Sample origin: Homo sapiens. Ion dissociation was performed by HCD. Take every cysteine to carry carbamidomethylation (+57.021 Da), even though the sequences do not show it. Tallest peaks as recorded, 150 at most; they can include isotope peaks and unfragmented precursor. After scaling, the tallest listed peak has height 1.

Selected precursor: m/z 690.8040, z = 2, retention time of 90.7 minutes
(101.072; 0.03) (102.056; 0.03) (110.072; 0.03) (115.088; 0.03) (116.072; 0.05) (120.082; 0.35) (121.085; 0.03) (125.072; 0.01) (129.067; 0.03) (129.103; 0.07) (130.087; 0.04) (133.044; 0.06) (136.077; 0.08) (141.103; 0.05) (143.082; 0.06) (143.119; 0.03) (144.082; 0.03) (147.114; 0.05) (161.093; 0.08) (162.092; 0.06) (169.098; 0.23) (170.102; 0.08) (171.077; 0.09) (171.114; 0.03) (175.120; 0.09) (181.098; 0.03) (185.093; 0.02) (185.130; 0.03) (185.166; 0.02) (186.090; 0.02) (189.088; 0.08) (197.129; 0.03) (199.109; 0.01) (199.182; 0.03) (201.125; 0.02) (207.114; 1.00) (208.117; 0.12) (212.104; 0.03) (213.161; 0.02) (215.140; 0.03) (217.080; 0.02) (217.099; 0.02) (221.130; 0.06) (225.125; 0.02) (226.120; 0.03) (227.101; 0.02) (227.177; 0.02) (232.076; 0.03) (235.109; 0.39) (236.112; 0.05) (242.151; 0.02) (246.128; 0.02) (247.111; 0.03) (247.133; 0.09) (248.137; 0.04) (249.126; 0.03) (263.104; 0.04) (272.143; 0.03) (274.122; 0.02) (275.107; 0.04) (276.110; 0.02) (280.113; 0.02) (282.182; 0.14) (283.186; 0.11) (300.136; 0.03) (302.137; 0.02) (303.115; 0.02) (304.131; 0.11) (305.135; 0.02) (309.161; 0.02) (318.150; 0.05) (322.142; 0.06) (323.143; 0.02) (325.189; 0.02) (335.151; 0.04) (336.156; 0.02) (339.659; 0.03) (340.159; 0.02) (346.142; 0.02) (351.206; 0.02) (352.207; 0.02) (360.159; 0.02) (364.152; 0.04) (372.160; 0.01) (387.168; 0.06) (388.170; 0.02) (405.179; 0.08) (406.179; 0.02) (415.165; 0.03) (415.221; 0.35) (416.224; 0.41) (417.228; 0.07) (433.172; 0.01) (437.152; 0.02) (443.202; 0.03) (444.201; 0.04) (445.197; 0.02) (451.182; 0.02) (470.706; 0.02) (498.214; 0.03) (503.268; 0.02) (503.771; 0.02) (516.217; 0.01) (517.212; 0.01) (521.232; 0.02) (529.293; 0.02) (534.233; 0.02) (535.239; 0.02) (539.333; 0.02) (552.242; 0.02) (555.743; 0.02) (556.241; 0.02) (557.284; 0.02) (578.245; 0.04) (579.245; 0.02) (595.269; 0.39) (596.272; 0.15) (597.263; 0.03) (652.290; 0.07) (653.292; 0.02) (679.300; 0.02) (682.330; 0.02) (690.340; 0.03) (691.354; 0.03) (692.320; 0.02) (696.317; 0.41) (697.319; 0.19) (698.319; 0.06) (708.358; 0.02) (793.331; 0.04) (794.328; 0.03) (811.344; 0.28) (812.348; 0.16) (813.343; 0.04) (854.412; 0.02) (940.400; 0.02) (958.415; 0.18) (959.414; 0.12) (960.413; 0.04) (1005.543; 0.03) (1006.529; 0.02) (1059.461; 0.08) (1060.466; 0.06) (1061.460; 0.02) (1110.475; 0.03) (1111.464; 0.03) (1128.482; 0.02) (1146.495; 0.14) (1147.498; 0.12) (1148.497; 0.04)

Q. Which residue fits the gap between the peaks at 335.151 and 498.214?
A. Observed 163.063, residue mass 163.063, matched to tyrosine (Y).

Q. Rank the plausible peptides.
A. SFSTFDTPYCR
ID confidence: near certain

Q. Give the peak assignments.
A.
120.082  immonium F
121.085  immonium F M+1
133.044  immonium C(cam)
136.077  immonium Y
161.093  internal ST-CO
171.077  internal ST-H2O
171.114  internal TP-CO
175.120  y1
181.098  internal TP-H2O
189.088  internal ST
199.109  internal TP
207.114  a2
208.117  a2 M+1
217.099  b2-H2O
221.130  internal TF-CO
235.109  b2
236.112  b2 M+1
249.126  internal TF
263.104  internal FD
304.131  b3-H2O
305.135  b3-H2O M+1
322.142  b3
323.143  b3 M+1
335.151  y2
336.156  internal FST
339.659  y5-H2O 2+
340.159  y5-H2O 2+ M+1
346.142  internal TFD-H2O
364.152  internal TFD
405.179  b4-H2O
406.179  b4-H2O M+1
451.182  internal STFD
470.706  y7-H2O 2+
498.214  y3
521.232  y8-H2O 2+
578.245  y4-NH3
579.245  y4-NH3 M+1
595.269  y4
596.272  y4 M+1
696.317  y5
697.319  y5 M+1
698.319  y5 M+2
793.331  y6-H2O
794.328  y6-H2O M+1
811.344  y6
812.348  y6 M+1
813.343  y6 M+2
940.400  y7-H2O
958.415  y7
959.414  y7 M+1
960.413  y7 M+2
1059.461  y8
1060.466  y8 M+1
1128.482  y9-H2O
1146.495  y9
1147.498  y9 M+1
1148.497  y9 M+2

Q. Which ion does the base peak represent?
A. mz=207.114; ion=a2; description=the first 2 residues (SF), charge 1+, minus CO

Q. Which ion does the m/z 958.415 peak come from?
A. m/z 958.415 represents y7, namely the last 7 residues (FDTPYCR), charge 1+.

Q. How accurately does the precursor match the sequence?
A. The error is +8.6 ppm relative to the theoretical m/z of 690.7981.